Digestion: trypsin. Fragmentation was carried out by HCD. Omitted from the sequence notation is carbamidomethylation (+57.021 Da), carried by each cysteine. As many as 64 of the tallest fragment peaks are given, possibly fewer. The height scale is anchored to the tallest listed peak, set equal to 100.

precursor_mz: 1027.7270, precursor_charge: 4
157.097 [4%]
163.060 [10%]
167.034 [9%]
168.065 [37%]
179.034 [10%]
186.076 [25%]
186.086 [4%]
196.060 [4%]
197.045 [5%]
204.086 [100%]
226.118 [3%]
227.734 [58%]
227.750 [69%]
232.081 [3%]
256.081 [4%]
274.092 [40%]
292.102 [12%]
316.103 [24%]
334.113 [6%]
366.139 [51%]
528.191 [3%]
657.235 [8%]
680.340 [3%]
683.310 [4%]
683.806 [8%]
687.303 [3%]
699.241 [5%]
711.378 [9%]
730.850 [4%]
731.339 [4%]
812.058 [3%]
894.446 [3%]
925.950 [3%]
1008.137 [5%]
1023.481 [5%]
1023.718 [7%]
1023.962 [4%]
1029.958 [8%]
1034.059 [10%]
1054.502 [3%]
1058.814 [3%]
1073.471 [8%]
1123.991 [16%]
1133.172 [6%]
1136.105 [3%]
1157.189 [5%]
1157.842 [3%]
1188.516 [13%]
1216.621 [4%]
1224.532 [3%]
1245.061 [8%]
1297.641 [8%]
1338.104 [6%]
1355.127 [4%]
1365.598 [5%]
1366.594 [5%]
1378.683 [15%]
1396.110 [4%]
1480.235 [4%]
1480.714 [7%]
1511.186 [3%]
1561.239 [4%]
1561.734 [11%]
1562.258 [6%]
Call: LAAAQGQAPQGPTQDGGALETSPQEDEPRGEEPDMTSVSR (60%)
Annotated peaks:
157.097 [4%] ?
163.060 [10%] ?
167.034 [9%] ?
168.065 [37%] ?
179.034 [10%] ?
186.076 [25%] ?
186.086 [4%] ?
196.060 [4%] ?
197.045 [5%] ?
204.086 [100%] ?
226.118 [3%] ?
227.734 [58%] ?
227.750 [69%] ?
232.081 [3%] ?
256.081 [4%] ?
274.092 [40%] ?
292.102 [12%] ?
316.103 [24%] ?
334.113 [6%] ?
366.139 [51%] ?
528.191 [3%] ?
657.235 [8%] ?
680.340 [3%] y6
683.310 [4%] ?
683.806 [8%] ?
687.303 [3%] ?
699.241 [5%] ?
711.378 [9%] b8
730.850 [4%] y13(2+)
731.339 [4%] ?
812.058 [3%] ?
894.446 [3%] ?
925.950 [3%] ?
1008.137 [5%] ?
1023.481 [5%] ?
1023.718 [7%] ?
1023.962 [4%] ?
1029.958 [8%] y18(2+)
1034.059 [10%] ?
1054.502 [3%] ?
1058.814 [3%] ?
1073.471 [8%] y19(2+)
1123.991 [16%] y20(2+)
1133.172 [6%] y32(3+)
1136.105 [3%] ?
1157.189 [5%] ?
1157.842 [3%] ?
1188.516 [13%] y21(2+)
1216.621 [4%] ?
1224.532 [3%] ?
1245.061 [8%] y22(2+)
1297.641 [8%] ?
1338.104 [6%] ?
1355.127 [4%] ?
1365.598 [5%] ?
1366.594 [5%] ?
1378.683 [15%] ?
1396.110 [4%] ?
1480.235 [4%] ?
1480.714 [7%] ?
1511.186 [3%] ?
1561.239 [4%] ?
1561.734 [11%] ?
1562.258 [6%] ?